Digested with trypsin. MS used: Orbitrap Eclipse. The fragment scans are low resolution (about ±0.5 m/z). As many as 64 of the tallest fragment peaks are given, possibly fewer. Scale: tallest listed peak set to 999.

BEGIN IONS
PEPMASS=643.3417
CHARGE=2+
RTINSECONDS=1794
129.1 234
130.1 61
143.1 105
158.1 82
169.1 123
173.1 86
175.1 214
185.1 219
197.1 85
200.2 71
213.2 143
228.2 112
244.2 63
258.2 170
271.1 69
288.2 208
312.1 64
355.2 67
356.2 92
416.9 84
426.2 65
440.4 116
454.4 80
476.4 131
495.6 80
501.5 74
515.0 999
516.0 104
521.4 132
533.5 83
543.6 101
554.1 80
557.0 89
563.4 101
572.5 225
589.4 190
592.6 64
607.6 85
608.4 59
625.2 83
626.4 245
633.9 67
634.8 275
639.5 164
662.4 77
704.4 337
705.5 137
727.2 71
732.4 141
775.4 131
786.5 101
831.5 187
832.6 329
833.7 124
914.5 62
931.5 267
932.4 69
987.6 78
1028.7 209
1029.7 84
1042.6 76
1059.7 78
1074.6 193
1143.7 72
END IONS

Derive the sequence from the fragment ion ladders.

The 2+ precursor ion, m/z 643.3417, has neutral mass 1284.669 Da.

y series (read from the C-terminus; start 19.018, water plus a proton):
y1 175.1: +156.1 = R
y? 476.4: +301.3 = possibly D + W
y? 589.4: +113.0 = L/I
y? 704.4: +115.0 = D
y? 832.6: +128.2 = K/Q
y? 931.5: +98.9 = V
y? 1028.7: +97.2 = P
y? 1143.7: +115.0 = D
MH+ - last y ion: 142.0 = a gap consistent with A + A

b ions: N-terminus first, starting mass one proton (1.007):
b2 143.1: +142.1 = a gap consistent with A + A
b3 258.2: +115.1 = D
b4 355.2: +97.0 = P
b5 454.4: +99.2 = V

Partial sequence: [142.1]DPV(K/Q)DL[301.3]R. L = Leu or Ile.

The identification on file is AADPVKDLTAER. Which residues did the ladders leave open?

The gap of 142.1 is AA, calculated 142.074.
The gap of 301.3 is TAE, calculated 301.127.
Calculated mass 1284.667 Da; observed 1284.669 Da.

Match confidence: 99%
Fragment matches:
b2 143.1
y1 175.1
b3 258.2
b4 355.2
y7^2+ 416.9
a5 426.2
b5 454.4
y4 476.4
y9^2+ 515.0
y10^2+ 572.5
y5 589.4
y6 704.4
y6 iso1 705.5
y7 832.6
y7 iso1 833.7
y8 931.5
y8 iso1 932.4
y9 1028.7
y9 iso1 1029.7
y10 1143.7